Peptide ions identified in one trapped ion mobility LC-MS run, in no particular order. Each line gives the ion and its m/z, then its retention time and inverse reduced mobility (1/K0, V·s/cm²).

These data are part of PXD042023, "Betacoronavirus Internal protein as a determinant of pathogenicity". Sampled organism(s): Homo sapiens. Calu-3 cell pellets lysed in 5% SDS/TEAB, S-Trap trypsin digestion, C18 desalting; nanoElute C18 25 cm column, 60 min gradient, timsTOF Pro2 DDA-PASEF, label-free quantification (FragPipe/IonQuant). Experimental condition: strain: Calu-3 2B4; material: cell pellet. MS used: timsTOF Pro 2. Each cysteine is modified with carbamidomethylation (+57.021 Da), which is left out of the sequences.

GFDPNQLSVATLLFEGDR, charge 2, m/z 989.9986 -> 1/K0 1.168, RT 55.4 min
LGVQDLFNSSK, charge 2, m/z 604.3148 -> 1/K0 0.907, RT 46.8 min
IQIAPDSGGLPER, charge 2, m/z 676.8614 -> 1/K0 0.930, RT 41.2 min
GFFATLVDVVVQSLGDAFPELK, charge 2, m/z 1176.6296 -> 1/K0 1.331, RT 58.6 min
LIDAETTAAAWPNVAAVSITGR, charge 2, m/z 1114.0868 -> 1/K0 1.292, RT 51.3 min
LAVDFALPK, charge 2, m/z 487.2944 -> 1/K0 0.822, RT 49.0 min
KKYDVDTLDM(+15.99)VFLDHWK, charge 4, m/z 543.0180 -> 1/K0 0.819, RT 55.5 min
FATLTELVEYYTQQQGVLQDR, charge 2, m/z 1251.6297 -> 1/K0 1.328, RT 57.0 min
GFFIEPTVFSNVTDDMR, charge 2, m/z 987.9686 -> 1/K0 1.195, RT 54.6 min
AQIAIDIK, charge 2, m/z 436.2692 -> 1/K0 0.775, RT 43.3 min
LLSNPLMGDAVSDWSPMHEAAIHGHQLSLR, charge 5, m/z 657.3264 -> 1/K0 0.938, RT 56.4 min
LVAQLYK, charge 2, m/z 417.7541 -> 1/K0 0.754, RT 41.0 min
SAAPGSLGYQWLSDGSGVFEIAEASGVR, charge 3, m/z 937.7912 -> 1/K0 1.127, RT 55.4 min
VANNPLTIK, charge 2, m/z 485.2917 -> 1/K0 0.817, RT 39.2 min
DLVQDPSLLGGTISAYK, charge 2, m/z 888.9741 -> 1/K0 1.123, RT 49.3 min
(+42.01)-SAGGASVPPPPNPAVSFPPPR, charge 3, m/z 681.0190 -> 1/K0 1.026, RT 43.4 min
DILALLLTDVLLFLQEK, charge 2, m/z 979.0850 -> 1/K0 1.288, RT 58.7 min
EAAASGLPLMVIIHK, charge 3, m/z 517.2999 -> 1/K0 0.855, RT 53.0 min
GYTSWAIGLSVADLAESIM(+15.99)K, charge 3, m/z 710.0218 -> 1/K0 0.929, RT 57.1 min
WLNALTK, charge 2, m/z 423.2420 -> 1/K0 0.778, RT 44.8 min
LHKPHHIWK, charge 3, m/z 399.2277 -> 1/K0 0.735, RT 54.4 min
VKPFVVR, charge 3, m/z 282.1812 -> 1/K0 0.677, RT 46.6 min
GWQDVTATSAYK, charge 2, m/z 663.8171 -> 1/K0 0.940, RT 40.5 min
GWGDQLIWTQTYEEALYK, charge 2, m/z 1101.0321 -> 1/K0 1.199, RT 53.6 min
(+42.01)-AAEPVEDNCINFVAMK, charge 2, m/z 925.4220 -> 1/K0 1.171, RT 46.4 min
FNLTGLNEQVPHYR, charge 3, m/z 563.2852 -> 1/K0 0.851, RT 49.5 min
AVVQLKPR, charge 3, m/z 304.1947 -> 1/K0 0.703, RT 43.5 min
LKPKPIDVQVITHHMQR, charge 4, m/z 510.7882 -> 1/K0 0.807, RT 53.8 min
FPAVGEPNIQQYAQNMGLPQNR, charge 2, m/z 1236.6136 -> 1/K0 1.299, RT 49.5 min
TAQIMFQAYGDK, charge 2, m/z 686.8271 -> 1/K0 0.957, RT 43.4 min
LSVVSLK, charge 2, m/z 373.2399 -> 1/K0 0.744, RT 40.7 min
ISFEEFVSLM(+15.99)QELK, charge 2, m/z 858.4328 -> 1/K0 1.093, RT 53.9 min